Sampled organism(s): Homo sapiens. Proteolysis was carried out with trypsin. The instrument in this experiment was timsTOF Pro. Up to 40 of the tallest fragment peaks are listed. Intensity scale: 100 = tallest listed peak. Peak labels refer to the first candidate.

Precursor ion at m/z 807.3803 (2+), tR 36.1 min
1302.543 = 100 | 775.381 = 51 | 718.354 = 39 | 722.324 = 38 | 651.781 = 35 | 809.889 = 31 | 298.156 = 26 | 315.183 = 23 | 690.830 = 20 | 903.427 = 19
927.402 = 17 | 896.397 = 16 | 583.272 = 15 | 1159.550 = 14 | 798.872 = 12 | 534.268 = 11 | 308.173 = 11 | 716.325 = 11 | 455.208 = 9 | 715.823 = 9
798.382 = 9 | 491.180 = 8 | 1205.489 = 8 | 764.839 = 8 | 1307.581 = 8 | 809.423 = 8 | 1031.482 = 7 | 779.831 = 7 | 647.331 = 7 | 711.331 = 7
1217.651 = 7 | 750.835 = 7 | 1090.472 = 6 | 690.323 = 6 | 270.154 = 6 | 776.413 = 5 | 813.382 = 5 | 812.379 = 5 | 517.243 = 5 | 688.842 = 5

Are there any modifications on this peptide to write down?
Yes, the peptide is modified: oxidation on M4.

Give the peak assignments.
{"308.173": "b3", "455.208": "b4", "517.243": "y4-17", "534.268": "y4", "583.272": "b5", "647.331": "b6-64", "690.323": "y13-64^2", "711.331": "b6", "718.354": "y6", "722.324": "y13^2", "750.835": "y14^2", "775.381": "parent-64^2", "798.382": "parent-18^2", "798.872": "parent-17^2", "896.397": "b9", "903.427": "y9", "1031.482": "y10", "1159.550": "y11", "1307.581": "b13-17"}

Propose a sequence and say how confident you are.
  LGHM[Oxidation]QQGGAPSPFDR: 0.99

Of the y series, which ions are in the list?
y4, y6, y9, y10, y11, y13 and y14.